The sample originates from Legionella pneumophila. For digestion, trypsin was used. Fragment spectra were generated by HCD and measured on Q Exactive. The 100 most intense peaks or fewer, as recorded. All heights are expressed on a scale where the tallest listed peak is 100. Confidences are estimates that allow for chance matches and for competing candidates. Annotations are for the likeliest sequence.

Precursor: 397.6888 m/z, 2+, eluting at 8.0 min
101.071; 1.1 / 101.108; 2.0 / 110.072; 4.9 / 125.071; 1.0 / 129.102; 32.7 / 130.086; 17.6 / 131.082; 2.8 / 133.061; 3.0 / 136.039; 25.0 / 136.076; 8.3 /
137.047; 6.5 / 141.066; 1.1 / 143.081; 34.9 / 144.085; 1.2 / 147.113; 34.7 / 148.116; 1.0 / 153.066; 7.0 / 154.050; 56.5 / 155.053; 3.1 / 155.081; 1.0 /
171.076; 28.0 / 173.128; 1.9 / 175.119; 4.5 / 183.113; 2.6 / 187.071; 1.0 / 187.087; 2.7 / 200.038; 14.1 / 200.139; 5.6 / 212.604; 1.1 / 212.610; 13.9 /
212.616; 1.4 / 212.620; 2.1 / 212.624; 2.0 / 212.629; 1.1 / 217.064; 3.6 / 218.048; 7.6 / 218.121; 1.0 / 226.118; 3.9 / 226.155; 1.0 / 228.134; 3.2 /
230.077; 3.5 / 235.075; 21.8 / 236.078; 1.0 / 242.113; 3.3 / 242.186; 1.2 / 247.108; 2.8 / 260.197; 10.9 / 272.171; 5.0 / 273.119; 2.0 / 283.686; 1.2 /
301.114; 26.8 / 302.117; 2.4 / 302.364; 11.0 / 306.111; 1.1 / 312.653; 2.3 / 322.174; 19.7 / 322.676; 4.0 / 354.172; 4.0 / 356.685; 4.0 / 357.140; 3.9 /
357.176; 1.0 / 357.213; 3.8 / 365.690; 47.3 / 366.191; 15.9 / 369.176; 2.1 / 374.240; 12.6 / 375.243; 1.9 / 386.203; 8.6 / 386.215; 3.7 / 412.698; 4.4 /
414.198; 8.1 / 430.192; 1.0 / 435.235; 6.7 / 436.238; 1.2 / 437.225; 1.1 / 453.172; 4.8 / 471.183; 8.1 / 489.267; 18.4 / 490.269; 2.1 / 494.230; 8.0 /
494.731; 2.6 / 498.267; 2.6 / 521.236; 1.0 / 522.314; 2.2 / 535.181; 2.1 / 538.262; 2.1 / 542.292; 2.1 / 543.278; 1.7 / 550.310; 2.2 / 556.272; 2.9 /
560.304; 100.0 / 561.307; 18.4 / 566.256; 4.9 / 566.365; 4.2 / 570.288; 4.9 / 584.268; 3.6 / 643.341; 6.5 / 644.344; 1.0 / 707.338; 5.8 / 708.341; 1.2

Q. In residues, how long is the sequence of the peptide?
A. Peptide length = 7 residues.

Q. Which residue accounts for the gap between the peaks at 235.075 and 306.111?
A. Spacing 71.036 -> alanine (A), residue mass 71.037.

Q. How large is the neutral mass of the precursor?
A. Mass (neutral) 793.363 Da, computed as (m/z − 1.00728) × 2.

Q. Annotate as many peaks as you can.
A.
mz,ion
147.113,y1+ +K
260.197,y2+ +L
374.240,y3+ +N
489.267,y4+ +D
560.304,y5+ +A
707.338,y6+ +M[Oxidation]
354.172,y6++
235.075,b2+ +SM[Oxidation]
306.111,b3+ +A
535.181,b5+ +DN
129.102,y1-H2O+
130.086,y1-NH3+
242.186,y2-H2O+
357.213,y3-NH3+
542.292,y5-H2O+
543.278,y5-NH3+
643.341,y6-CH4SO+
322.174,y6-CH4SO++
171.076,b2-CH4SO+
217.064,b2-H2O+
242.113,b3-CH4SO+
357.140,b4-CH4SO+
471.183,b5-CH4SO+
584.268,b6-CH4SO+
365.690,parent-CH4SO++
301.114,internal-ADN
414.198,internal-ADNL
101.108,immonium K
148.116,y1+ M+1
236.078,b2+ M+1
302.117,internal-ADN M+1
322.676,y6-CH4SO++ M+1
366.191,parent-CH4SO++ M+1
375.243,y3+ M+1
490.269,y4+ M+1
561.307,y5+ M+1
644.344,y6-CH4SO+ M+1
708.341,y6+ M+1

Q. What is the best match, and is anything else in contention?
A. SM[Oxidation]ADNLK - 99%

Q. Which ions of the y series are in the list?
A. y1, y2, y3, y4, y5 and y6.

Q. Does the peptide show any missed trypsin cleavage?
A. None present.